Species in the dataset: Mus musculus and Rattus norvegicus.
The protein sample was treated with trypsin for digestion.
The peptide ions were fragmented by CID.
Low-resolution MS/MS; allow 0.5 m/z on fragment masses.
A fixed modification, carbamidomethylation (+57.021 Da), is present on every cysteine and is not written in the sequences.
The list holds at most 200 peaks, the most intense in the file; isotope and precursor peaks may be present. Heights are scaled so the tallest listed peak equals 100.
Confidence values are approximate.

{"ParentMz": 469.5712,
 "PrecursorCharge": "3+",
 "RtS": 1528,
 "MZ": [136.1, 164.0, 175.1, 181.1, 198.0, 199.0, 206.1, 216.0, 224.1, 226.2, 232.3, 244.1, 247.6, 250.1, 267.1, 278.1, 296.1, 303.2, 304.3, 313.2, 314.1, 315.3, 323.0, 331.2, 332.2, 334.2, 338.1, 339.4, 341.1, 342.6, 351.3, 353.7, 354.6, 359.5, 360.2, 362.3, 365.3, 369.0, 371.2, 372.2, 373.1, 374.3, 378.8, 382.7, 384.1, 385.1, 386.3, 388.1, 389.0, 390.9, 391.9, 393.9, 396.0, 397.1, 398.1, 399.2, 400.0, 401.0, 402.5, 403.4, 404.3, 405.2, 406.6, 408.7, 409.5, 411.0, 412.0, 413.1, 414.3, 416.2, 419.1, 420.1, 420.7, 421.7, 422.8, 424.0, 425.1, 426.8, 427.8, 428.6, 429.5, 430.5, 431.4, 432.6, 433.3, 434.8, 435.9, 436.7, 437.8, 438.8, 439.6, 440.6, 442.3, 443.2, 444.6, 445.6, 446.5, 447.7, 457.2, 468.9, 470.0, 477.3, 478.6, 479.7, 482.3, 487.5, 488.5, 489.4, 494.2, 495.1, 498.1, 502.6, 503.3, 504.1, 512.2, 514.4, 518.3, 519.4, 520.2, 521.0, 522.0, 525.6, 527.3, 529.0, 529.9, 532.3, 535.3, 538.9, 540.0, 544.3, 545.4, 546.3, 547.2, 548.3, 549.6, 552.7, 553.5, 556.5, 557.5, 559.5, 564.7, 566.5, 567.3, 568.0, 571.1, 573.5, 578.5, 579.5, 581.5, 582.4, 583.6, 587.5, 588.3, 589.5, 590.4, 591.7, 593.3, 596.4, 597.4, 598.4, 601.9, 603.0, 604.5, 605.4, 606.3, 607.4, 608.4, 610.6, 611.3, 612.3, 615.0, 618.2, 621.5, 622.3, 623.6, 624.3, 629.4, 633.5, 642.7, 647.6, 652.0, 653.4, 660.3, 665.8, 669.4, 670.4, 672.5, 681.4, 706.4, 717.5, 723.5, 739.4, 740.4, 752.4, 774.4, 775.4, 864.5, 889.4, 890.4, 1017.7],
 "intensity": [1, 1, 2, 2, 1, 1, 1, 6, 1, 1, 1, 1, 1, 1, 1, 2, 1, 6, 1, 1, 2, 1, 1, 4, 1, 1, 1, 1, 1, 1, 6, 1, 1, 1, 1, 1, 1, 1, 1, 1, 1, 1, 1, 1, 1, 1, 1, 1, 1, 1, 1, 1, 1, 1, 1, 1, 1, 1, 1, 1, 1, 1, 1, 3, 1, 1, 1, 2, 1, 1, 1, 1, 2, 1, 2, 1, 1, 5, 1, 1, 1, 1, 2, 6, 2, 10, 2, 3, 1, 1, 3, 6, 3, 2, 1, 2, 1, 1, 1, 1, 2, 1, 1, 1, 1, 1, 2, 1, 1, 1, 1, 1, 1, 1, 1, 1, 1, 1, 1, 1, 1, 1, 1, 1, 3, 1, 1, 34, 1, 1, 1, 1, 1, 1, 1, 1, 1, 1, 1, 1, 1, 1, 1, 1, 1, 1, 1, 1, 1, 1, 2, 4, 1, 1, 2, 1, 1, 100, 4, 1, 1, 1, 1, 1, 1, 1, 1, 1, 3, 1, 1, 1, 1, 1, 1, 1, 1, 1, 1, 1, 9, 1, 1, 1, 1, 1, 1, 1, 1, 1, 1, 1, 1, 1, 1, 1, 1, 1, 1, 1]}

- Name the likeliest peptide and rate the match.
  SQDYPDRLEKR
Probability correct: 0.99

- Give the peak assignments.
  596.4 is y9^2, 538.9 is y8^2, 434.8 is y10-H2O^3, 216.0 is b2, 440.6 is y10^3, 351.3 is y5^2, 587.5 is y9-H2O^2, 331.2 is b3, 408.7 is y6^2, 529.9 is y8-H2O^2, 175.1 is y1

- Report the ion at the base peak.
  m/z 596.4 corresponds to y9^2, i.e. the last 9 residues (DYPDRLEKR), charge 2+.

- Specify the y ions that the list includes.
  y1, y5, y6, y8, y9 and y10.

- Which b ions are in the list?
  b2 and b3.

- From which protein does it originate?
  Regulating synaptic membrane exocytosis protein 1 (Rims1, Q99NE5, Mus musculus), residues 346 to 356.